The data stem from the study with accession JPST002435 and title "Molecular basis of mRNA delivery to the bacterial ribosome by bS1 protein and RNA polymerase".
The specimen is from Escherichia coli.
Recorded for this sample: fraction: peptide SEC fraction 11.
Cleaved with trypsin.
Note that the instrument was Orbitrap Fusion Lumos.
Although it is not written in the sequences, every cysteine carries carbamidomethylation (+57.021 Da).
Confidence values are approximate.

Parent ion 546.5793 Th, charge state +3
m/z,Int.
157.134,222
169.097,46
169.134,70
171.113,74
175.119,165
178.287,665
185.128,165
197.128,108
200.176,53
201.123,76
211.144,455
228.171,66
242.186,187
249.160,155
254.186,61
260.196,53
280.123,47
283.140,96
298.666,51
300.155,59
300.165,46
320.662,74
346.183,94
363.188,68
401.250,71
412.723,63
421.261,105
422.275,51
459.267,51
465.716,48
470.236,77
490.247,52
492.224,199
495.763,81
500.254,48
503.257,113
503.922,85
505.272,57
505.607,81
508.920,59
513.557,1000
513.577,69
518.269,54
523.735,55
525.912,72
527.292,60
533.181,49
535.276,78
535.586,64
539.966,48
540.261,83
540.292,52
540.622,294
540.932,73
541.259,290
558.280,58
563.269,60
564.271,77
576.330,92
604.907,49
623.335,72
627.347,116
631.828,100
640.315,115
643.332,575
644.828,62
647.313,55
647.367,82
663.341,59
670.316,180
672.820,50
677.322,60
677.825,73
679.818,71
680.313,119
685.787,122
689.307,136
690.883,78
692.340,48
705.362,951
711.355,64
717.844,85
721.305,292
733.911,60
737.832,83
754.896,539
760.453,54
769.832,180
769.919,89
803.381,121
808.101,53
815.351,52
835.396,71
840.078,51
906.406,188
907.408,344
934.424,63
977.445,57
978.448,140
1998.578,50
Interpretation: VPAGMTM[+15.9949]MYHAQER
Conf.: 55%
Not ruled out: VPAGM[+15.9949]TMMYHAQER (25%); VPAGMTMM[+15.9949]YHAQER (5%)
Positional isomers that this scan does not fully resolve.
Protein: Respiratory nitrate reductase 1 alpha chain (narG, P09152); Residues: 1155-1168
Ions assigned for the leading candidate: 175.12 (y1 +R), 503.26 (y4 +AQE), 640.32 (y5 +H), 320.66 (y5^2), 803.38 (y6 +Y), 934.42 (y7 +M), 685.79 (y11^2), 721.31 (y12^2 +A), 769.83 (y13^2 +P), 513.56 (y13^3), 197.13 (b2 +VP), 689.31 (y12-64^2), 737.83 (y13-64^2), 169.13 (a2)